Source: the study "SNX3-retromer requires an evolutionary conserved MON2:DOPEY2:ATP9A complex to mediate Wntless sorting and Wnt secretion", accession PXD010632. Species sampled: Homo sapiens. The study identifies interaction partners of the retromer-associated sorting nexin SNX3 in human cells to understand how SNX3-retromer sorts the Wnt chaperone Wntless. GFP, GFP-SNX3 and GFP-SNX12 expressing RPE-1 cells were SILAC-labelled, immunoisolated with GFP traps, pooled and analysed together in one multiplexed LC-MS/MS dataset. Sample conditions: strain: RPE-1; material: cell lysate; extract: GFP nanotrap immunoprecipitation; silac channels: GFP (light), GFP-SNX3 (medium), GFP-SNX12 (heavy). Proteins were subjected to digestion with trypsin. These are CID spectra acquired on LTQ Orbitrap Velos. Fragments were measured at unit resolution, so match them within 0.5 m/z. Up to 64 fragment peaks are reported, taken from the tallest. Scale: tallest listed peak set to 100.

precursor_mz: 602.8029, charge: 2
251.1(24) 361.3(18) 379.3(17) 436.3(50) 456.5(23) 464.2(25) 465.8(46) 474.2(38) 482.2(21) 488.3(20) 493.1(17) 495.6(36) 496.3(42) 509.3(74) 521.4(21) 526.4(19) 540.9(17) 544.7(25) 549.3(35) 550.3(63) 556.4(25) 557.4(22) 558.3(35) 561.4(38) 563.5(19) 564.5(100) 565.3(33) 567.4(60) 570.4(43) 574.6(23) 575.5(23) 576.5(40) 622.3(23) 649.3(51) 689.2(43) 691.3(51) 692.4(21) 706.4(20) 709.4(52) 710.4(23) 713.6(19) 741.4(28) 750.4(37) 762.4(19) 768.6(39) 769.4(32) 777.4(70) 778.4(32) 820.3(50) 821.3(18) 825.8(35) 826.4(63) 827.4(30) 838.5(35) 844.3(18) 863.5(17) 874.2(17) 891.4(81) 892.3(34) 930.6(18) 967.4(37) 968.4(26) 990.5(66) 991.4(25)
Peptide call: AR[Label:13C(6)15N(4)]EESWGPPR[Label:13C(6)15N(4)] (confidence 0.99)
Modifications: a heavy SILAC label on R2 and a heavy SILAC label on R10 | Calculated mass: 1203.5900 Da | Precursor mass error: +1.1 ppm | Explained intensity: 23% | Species: Homo sapiens | Observed mass: 1203.591 Da
What each peak is: 361.3 (y3-H2O); 379.3 (y3); 436.3 (y4); 496.3 (b4); 567.4 (y9++); 622.3 (y5); 709.4 (y6); 710.4 (y6 isotope); 741.4 (a6); 826.4 (b7); 827.4 (b7 isotope); 838.5 (y7); 967.4 (y8); 968.4 (y8 isotope)